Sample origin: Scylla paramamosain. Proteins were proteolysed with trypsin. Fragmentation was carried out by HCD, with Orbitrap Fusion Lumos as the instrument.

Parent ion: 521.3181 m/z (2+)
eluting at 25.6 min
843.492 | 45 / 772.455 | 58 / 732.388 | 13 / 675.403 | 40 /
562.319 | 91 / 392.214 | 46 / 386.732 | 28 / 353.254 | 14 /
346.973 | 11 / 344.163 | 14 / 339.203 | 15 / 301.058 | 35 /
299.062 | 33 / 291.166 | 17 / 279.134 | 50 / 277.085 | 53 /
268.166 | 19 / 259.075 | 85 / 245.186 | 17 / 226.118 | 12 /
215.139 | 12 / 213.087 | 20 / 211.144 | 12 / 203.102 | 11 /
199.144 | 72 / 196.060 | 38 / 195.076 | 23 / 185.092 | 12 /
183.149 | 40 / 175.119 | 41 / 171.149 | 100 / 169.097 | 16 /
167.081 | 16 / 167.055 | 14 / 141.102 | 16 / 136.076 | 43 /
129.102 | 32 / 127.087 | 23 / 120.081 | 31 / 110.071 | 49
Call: VVAPIGITSGK (0.99)
Formula: C47H84N12O14
Calculated monoisotopic mass: 1040.6230 Da
Intensity explained: 43%
Bonds covered: 6 of 10
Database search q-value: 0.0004
Precursor neutral mass: 1040.622 Da
Marked peaks:
y3 291.166
y4 392.214
y6 562.319
y7 675.403
y8 772.455
y8++ 386.732
y9 843.492
b2 199.144
y1-H2O 129.102
a2 171.149
internal VAP 268.166
internal APIG 339.203